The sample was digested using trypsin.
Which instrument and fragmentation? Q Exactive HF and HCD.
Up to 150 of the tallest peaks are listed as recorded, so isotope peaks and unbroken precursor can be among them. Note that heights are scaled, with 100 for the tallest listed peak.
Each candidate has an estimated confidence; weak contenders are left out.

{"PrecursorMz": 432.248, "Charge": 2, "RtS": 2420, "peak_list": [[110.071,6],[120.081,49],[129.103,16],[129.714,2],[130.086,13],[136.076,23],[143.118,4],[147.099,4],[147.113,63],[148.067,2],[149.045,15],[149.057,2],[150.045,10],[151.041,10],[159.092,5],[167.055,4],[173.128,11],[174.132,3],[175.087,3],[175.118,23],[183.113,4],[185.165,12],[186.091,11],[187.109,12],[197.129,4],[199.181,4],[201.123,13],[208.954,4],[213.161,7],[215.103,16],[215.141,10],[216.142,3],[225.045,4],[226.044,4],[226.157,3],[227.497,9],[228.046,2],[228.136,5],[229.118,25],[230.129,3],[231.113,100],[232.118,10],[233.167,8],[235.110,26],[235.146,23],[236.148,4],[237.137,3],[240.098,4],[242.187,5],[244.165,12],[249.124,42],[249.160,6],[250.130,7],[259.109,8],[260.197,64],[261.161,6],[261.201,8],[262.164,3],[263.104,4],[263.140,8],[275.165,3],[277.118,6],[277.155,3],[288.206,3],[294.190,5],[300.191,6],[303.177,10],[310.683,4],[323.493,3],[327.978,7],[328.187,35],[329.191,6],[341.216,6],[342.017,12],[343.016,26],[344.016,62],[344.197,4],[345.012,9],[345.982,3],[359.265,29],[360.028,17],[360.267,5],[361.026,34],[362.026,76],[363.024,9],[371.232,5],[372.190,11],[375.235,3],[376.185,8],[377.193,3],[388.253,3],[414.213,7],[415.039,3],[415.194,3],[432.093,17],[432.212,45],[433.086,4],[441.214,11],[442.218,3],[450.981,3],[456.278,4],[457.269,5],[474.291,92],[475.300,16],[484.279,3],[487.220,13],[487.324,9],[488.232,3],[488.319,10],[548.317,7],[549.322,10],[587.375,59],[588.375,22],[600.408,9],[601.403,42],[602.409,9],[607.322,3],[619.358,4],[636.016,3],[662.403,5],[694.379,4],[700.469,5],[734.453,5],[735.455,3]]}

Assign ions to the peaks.
120.081 -> immonium F, 129.103 -> y1-H2O, 130.086 -> y1-NH3, 147.113 -> y1, 242.187 -> y2-H2O, 249.124 -> a2, 250.130 -> a2 13C, 259.109 -> b2-H2O, 260.197 -> y2, 261.201 -> y2 13C, 277.118 -> b2, 294.190 -> y5++, 328.187 -> LDV internal, 329.191 -> LDV internal 13C, 359.265 -> y3, 360.267 -> y3 13C, 372.190 -> b3-H2O, 376.185 -> FLD internal, 456.278 -> y4-H2O, 457.269 -> y4-NH3, 474.291 -> y4, 487.220 -> b4-H2O, 587.375 -> y5, 588.375 -> y5 13C

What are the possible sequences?
EFLDVIK (confidence 0.99)
Probable second peptide in the scan: YVLLSIR (2+, m/z 432.27): 175.118 -> y1, 263.140 -> b2, 375.235 -> y3, 488.319 -> y4, 601.403 -> y5, 700.469 -> y6